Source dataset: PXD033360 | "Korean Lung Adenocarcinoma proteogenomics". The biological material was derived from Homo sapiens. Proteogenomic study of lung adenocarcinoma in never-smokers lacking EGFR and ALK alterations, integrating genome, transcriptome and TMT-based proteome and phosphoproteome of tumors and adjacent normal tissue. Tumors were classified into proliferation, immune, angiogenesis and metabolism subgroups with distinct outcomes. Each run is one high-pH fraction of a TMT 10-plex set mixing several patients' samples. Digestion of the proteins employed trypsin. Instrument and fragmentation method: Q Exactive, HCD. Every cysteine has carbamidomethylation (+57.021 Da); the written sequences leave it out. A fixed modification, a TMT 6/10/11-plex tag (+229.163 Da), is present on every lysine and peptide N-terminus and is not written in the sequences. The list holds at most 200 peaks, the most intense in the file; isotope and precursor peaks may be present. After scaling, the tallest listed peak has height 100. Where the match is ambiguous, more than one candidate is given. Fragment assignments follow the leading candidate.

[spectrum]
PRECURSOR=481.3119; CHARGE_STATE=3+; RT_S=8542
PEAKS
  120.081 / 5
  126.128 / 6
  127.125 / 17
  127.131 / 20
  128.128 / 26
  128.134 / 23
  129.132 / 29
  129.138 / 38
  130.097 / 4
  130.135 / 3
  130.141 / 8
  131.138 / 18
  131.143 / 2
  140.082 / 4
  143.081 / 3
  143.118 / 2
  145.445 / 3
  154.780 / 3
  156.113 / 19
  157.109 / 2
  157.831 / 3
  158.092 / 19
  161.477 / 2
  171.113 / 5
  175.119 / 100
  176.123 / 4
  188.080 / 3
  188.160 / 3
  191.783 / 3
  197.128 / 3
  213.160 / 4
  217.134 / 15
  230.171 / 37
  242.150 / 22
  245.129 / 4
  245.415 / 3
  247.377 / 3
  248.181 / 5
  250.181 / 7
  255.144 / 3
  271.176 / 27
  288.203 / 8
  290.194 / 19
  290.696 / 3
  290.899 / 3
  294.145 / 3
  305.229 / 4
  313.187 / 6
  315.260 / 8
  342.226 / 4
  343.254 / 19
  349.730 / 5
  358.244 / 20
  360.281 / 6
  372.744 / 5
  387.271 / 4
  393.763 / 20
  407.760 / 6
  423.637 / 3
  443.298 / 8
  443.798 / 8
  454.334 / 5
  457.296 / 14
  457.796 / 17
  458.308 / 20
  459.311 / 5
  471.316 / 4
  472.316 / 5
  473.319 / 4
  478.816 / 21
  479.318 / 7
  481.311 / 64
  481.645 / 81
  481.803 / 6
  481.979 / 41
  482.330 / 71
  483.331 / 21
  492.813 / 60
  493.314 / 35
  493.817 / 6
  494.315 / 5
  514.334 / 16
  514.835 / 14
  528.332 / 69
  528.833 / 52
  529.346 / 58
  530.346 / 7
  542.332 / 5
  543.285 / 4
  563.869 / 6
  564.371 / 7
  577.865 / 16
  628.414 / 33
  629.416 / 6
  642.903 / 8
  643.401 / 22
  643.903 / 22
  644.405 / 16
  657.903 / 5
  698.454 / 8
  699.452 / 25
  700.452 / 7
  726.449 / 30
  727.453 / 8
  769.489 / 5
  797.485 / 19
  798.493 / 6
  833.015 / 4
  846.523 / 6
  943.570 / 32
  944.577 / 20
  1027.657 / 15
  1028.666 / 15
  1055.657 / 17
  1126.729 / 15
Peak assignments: y(1) +R (175.119) | y(2) +L (288.203) | y(3) +V (387.271) | y(4) +A (458.308) | y(5) +A (529.346) | y(6) +V (628.414) | y(7) +A (699.452) | y(8) +F (846.523) | y(9) +P (943.570) | b(1) +I (343.254) | b(2)^2 +R (250.181) | b(5)^2 +PFA (407.760) | b(6)^2 +V (457.296) | b(7)^2 +A (492.813) | b(8) +A (1055.657) | b(8)^2 (528.332) | b(9)^2 +V (577.865) | y(1)-18 (157.109) | y(1)-17 (158.092) | y(2)-17 (271.176) | b(3)-17^2 (290.194) | b(4)-17 (726.449) | b(5)-17 (797.485) | a(1) (315.260) | a(8) (1027.657) | precursor^3 (481.311) | internal-AA (143.081) | internal-AV-28 (143.118) | internal-AV (171.113) | internal-VL (213.160) | internal-PF-28 (217.134) | internal-AVA (242.150) | internal-PF (245.129) | internal-AVAA (313.187) | imm F (120.081) | whole tag (230.171) | tag reporter (126.128) | tag reporter (127.125) | tag reporter (127.131) | tag reporter (128.128) | tag reporter (128.134) | tag reporter (129.132) | tag reporter (129.138) | tag reporter (130.135) | tag reporter (130.141) | tag reporter (131.138) | tag reporter (131.143) | y(1)+i (176.123) | b(3)-17^2+i (290.696) | b(6)^2+i (457.796) | y(4)+i (459.311) | precursor^3+i (481.645) | precursor^3+2i (481.979) | b(7)^2+i (493.314) | b(7)^2+2i (493.817) | b(7)^2+3i (494.315) | b(8)^2+i (528.833) | y(5)+i (530.346) | y(6)+i (629.416) | y(7)+i (700.452) | b(4)-17+i (727.453) | b(5)-17+i (798.493) | y(9)+i (944.577) | a(8)+i (1028.666)
Putative peptide: IRPFAVAAVLR 0.99
PTMs: only the fixed ones
Precursor error: +0.5 ppm
Explained intensity: 74%
Bond coverage: 10 of 10
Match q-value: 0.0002